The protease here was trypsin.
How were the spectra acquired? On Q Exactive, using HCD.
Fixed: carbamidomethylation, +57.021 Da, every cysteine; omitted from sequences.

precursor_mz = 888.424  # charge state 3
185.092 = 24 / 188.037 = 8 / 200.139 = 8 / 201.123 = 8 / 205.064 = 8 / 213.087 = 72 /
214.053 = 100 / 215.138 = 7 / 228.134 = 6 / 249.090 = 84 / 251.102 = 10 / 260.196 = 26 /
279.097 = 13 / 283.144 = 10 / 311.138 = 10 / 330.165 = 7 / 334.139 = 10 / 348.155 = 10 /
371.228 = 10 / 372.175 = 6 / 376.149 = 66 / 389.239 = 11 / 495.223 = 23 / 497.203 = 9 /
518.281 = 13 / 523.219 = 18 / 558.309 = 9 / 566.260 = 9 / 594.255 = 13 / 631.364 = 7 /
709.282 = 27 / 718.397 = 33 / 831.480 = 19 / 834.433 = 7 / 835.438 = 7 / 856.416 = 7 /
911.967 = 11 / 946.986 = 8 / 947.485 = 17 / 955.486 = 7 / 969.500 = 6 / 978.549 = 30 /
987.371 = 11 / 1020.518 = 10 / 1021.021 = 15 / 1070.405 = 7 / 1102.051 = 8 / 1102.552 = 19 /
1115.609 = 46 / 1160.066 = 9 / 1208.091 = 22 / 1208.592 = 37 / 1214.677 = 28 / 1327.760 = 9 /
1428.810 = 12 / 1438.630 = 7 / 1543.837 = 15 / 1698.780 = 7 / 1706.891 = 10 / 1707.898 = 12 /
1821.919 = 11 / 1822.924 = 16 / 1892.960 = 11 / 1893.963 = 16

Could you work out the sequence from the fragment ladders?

Precursor m/z 888.424, charge 3+, neutral mass 2662.250 Da.

From the C-terminus, the y series, with water plus one proton (19.018) as its origin:
y2 260.196: +241.178 = a gap, perhaps K + L/I
y3 389.239: +129.043 = E
y4 518.281: +129.042 = E
y5 631.364: +113.083 = L/I
y6 718.397: +87.033 = S
y7 831.480: +113.083 = L/I
y8 978.549: +147.069 = F
y9 1115.609: +137.060 = H
y10 1214.677: +99.068 = V
y11 1327.760: +113.083 = L/I
y12 1428.810: +101.050 = T
y13 1543.837: +115.027 = D
y14 1706.891: +163.054 = Y
y15 1821.919: +115.028 = D
y16 1892.960: +71.041 = A
Spacing between the final y ion and MH+: 770.30 = residues not identified by this step

From these steps alone: [770.30 Da]ADYDTLVHFLSLEE[241.178 Da]. I and L are not distinguished.

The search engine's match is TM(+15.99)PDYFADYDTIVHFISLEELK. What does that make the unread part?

Gap 770.30 -> TM(+15.99)PDYF (770.295)
Gap 241.178 -> LK (241.179)
Its calculated mass is 2662.251 Da, and the precursor gives 2662.250.

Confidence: firm
Interpreted peaks: 185.092 b2-CH4SO, 249.090 b2, 260.196 y2, 330.165 internal DTI, 334.139 internal FAD, 371.228 y3-H2O, 372.175 internal LEE, 376.149 internal PDY, 389.239 y3, 497.203 internal DYFA, 518.281 y4, 523.219 internal PDYF, 558.309 y9 2+, 594.255 internal PDYFA, 631.364 y5, 709.282 internal PDYFAD, 718.397 y6, 831.480 y7, 946.986 y16 2+, 947.485 y16 2+ M+1, 978.549 y8, 1020.518 y17 2+, 1021.021 y17 2+ M+1, 1102.051 y18 2+, 1102.552 y18 2+ M+1, 1115.609 y9, 1208.091 y20 2+, 1208.592 y20 2+ M+1, 1214.677 y10, 1327.760 y11, 1428.810 y12, 1543.837 y13, 1706.891 y14, 1707.898 y14 M+1, 1821.919 y15, 1822.924 y15 M+1, 1892.960 y16, 1893.963 y16 M+1